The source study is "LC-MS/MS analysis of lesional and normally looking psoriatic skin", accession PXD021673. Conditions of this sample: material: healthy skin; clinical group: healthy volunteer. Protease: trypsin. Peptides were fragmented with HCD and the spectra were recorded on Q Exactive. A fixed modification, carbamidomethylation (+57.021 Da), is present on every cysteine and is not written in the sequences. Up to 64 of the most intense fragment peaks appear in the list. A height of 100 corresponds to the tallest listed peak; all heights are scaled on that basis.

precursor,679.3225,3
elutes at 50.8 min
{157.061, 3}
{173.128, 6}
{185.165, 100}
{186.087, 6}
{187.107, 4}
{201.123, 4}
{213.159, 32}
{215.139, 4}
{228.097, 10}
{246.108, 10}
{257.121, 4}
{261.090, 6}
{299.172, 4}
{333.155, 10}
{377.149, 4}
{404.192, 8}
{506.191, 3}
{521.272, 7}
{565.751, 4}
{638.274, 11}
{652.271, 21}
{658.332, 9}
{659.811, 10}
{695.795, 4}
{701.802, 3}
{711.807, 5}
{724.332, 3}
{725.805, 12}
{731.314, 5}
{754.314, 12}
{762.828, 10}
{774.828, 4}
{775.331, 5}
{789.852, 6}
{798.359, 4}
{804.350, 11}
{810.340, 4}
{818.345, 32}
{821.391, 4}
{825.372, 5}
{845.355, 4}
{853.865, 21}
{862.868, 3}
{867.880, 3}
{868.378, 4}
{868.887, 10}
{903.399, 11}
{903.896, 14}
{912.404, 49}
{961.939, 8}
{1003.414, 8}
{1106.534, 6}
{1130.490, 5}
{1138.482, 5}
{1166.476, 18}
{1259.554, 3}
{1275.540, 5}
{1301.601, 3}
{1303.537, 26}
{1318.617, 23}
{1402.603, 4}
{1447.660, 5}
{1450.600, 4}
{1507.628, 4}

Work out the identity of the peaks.
185.165: a2
912.404: y16²⁺
213.159: b2
1318.617: y11
903.896: y16-NH3²⁺
903.399: y16-H2O²⁺
868.887: y15²⁺
333.155: internal-FGQ
246.108: internal-SSA
659.811: y11²⁺
228.097: internal-SSA-H2O
658.332: y6
961.939: y17²⁺
404.192: internal-FGQA
521.272: y5
261.090: internal-ME
186.087: internal-GQ
789.852: y13²⁺
1106.534: y9
825.372: y14²⁺
1447.660: y12
377.149: internal-SSAM
299.172: y3-H2O
187.107: internal-VS
821.391: y7
1301.601: y11-NH3
724.332: y12²⁺

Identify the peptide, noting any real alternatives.
IVSSAMEPDREYHFGQAV
P(correct): 99%
Runners-up: nothing close

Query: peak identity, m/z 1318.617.
The peak at m/z 1318.617 comes from y11, that is, the last 11 residues (PDREYHFGQAV), charge 1+.

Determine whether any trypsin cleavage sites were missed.
1 left uncut: after R10.

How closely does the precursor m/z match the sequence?
Taking 679.3229 as the calculated m/z, the error equals -0.6 ppm.